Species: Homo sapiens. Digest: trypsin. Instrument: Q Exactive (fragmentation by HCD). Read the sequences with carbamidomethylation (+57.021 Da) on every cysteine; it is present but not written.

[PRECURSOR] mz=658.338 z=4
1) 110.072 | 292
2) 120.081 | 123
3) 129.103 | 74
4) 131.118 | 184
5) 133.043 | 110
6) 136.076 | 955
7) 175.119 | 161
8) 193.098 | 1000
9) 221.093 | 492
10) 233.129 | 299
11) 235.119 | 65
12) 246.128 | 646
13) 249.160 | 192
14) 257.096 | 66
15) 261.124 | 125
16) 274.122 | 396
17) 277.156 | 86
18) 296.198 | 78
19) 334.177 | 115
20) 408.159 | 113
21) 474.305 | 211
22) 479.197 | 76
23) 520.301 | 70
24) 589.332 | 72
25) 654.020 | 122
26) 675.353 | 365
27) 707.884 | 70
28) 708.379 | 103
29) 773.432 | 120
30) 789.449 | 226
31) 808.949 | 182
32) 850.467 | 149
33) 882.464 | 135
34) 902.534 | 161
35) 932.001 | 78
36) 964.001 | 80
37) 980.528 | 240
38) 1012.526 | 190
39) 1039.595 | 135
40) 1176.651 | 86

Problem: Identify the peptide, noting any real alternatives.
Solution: GYLCLPYM[+15.9949]ALQQHHLLSDVTVR (99%)

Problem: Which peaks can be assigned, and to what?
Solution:
110.072,imm. H
133.043,imm. C(cam)
136.076,imm. Y
175.119,y(1)
193.098,a(2)
221.093,b(2)
233.129,int(PY-CO)
246.128,int(LC-CO)
249.160,int(YL-CO)
261.124,int(PY)
274.122,int(LC)
277.156,int(YL)
334.177,b(3)
408.159,int(PYM[+15.9949])
474.305,y(4)
479.197,int(PYM[+15.9949]A)
520.301,y(9)++
589.332,y(5)
675.353,y(17)+++
707.884,y(12)-H2O++
708.379,y(12)-NH3++
773.432,y(13)++
789.449,y(7)
808.949,y(14)++
850.467,y(15)-CH4SO++
882.464,y(15)++
902.534,y(8)
932.001,y(16)-CH4SO++
964.001,y(16)++
980.528,y(17)-CH4SO++
1012.526,y(17)++
1039.595,y(9)
1176.651,y(10)

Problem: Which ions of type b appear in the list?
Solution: b2 and b3.

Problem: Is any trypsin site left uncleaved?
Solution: Missed cleavages: none.

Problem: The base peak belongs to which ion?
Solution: The annotation at m/z 193.098 is a(2), which stands for the first 2 residues (GY), charge 1+, minus CO.